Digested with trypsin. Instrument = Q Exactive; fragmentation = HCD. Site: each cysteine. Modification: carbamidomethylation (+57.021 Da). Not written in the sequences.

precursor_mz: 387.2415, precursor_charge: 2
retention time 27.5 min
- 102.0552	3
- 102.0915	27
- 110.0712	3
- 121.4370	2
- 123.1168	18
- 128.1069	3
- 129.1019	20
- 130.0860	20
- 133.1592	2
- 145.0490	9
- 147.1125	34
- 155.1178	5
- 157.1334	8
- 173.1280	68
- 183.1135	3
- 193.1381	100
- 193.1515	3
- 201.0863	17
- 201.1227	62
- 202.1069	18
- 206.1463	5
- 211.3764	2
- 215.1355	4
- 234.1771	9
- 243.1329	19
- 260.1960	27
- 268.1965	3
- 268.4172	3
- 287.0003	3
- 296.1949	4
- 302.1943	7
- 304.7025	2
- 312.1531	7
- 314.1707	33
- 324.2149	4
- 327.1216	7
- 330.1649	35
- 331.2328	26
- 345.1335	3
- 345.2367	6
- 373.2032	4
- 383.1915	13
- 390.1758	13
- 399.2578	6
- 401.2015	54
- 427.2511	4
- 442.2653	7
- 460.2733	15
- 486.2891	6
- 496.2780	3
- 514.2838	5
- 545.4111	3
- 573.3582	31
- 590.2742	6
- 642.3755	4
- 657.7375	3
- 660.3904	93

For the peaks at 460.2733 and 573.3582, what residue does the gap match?
Delta = 113.0849; match: leucine or isoleucine (L/I) (residue mass 113.0841).

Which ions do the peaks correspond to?
y1+ 147.11 | y2+ 260.20 | y3+ 331.23 | y4+ 460.27 | y5+ 573.36 | y6+ 660.39 | b2+ 201.12 | b5+ 514.28 | y1-H2O+ 129.10 | y1-NH3+ 130.09 | y4-H2O+ 442.27 | y6-H2O+ 642.38 | b2-H2O+ 183.11 | b3-H2O+ 296.19 | b5-H2O+ 496.28 | a2+ 173.13 | a5+ 486.29 | int. EA 201.09 | int. LE 243.13 | int. SLE-H2O 312.15 | int. LEA 314.17 | int. SLE 330.16 | int. SLEA 401.20 | int. LEAI 427.25 | immonium E 102.06

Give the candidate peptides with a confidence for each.
ISLEAIK
Chance of being right: 0.99